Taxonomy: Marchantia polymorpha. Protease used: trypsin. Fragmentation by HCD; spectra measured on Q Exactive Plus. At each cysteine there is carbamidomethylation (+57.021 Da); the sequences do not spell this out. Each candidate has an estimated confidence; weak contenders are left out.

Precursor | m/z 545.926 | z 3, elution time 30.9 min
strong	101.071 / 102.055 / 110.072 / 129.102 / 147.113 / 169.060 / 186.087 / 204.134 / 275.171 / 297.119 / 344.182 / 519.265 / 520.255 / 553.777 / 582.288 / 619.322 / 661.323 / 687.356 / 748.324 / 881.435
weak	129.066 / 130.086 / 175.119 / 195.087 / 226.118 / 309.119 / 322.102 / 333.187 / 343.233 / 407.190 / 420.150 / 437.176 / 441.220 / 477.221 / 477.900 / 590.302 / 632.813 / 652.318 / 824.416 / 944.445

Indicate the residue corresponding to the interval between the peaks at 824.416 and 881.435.
The gap equals 57.019 and corresponds to glycine (G), which has a residue mass of 57.021.

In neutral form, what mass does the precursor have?
The neutral mass is 1634.756 Da, from (m/z − 1.00728) × 3.

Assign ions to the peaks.
101.071,Imm-Q
102.055,a1
110.072,Imm-H
169.060,b2-H2O
175.119,y1
186.087,int GQ
195.087,int GH
226.118,int PQ
297.119,b3-H2O
333.187,y3
344.182,y6 2+
441.220,y8 2+
519.265,y4
553.777,y10 2+
582.288,y11 2+
590.302,y5
632.813,y12 2+
652.318,y13-H2O 2+
661.323,y13 2+
687.356,y6
824.416,y7
881.435,y8

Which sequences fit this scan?
1. EGQGTGPQGHPAWSAR [99%]

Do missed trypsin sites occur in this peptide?
None were missed.